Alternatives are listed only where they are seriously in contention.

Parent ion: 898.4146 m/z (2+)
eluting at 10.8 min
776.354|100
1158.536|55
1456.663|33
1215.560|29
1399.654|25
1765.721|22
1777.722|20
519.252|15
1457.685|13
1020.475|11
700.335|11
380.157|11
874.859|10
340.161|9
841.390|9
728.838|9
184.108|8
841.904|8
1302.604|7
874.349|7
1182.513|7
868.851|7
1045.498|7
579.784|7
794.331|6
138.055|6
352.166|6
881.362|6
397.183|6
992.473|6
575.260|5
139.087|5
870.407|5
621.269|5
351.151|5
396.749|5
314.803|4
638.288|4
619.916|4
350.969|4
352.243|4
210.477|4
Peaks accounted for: b3 340.161; b4-NH3 380.157; b4 397.183; b10^2 579.784; y6 638.288; y12^2 700.335; y13^2 728.838; y15-NH3^2 841.390; b10 1158.536; b11 1215.560; b12 1302.604; y12 1399.654; y13 1456.663
Rank 1: PQNGLC[+57.0215]NARFGSAM[+15.9949]EK
Certainty: 45%
Measured neutral mass: 1794.815 Da

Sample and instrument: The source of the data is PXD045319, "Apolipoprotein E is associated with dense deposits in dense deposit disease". This sample is of Homo sapiens origin. The sample: material: laser-microdissected glomeruli (FFPE kidney biopsy). Peptides were generated by digestion with trypsin.